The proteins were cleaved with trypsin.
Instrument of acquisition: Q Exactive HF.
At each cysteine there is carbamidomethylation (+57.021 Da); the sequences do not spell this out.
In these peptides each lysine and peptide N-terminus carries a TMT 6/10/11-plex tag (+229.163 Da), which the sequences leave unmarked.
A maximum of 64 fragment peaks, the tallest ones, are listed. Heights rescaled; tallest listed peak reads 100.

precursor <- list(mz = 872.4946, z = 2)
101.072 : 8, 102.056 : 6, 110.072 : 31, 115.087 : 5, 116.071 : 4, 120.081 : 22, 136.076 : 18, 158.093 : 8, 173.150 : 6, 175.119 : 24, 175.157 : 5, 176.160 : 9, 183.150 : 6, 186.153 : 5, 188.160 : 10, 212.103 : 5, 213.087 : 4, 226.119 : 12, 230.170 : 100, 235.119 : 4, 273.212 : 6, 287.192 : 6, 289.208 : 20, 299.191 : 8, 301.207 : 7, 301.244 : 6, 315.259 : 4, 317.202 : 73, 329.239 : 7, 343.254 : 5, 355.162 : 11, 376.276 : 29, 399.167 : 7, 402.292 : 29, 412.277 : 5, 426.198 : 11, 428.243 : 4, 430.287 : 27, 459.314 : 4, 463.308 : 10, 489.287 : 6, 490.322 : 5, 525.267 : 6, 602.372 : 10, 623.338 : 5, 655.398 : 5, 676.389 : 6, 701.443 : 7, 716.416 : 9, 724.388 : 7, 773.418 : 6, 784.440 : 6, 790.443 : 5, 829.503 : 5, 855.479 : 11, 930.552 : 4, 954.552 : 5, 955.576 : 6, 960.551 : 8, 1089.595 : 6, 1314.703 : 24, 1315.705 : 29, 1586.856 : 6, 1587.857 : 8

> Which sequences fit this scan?
SIPQEAVQTLSSVR
Certainty: 99%

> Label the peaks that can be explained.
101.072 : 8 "Q immonium", 102.056 : 6 "E immonium", 110.072 : 31 "?", 115.087 : 5 "?", 116.071 : 4 "?", 120.081 : 22 "?", 136.076 : 18 "?", 158.093 : 8 "y1-NH3", 173.150 : 6 "?", 175.119 : 24 "y1", 175.157 : 5 "?", 176.160 : 9 "?", 183.150 : 6 "?", 186.153 : 5 "?", 188.160 : 10 "?", 212.103 : 5 "?", 213.087 : 4 "?", 226.119 : 12 "?", 230.170 : 100 "intact tag", 235.119 : 4 "?", 273.212 : 6 "?", 287.192 : 6 "?", 289.208 : 20 "a1", 299.191 : 8 "?", 301.207 : 7 "?", 301.244 : 6 "?", 315.259 : 4 "?", 317.202 : 73 "b1", 329.239 : 7 "?", 343.254 : 5 "?", 355.162 : 11 "internal PQE", 376.276 : 29 "?", 399.167 : 7 "?", 402.292 : 29 "a2", 412.277 : 5 "b2-H2O", 426.198 : 11 "internal PQEA", 428.243 : 4 "?", 430.287 : 27 "b2", 459.314 : 4 "?", 463.308 : 10 "?", 489.287 : 6 "?", 490.322 : 5 "?", 525.267 : 6 "internal PQEAV", 602.372 : 10 "?", 623.338 : 5 "?", 655.398 : 5 "b4", 676.389 : 6 "?", 701.443 : 7 "?", 716.416 : 9 "?", 724.388 : 7 "?", 773.418 : 6 "y7-NH3", 784.440 : 6 "b5", 790.443 : 5 "y7", 829.503 : 5 "?", 855.479 : 11 "b6", 930.552 : 4 "?", 954.552 : 5 "b7", 955.576 : 6 "?", 960.551 : 8 "y9", 1089.595 : 6 "y10", 1314.703 : 24 "y12", 1315.705 : 29 "y12 13C", 1586.856 : 6 "?", 1587.857 : 8 "?"

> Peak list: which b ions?
b1, b2, b4, b5, b6 and b7.

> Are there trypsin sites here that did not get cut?
It has none.

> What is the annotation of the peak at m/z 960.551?
The annotation at m/z 960.551 is y9, which stands for the last 9 residues (AVQTLSSVR), charge 1+.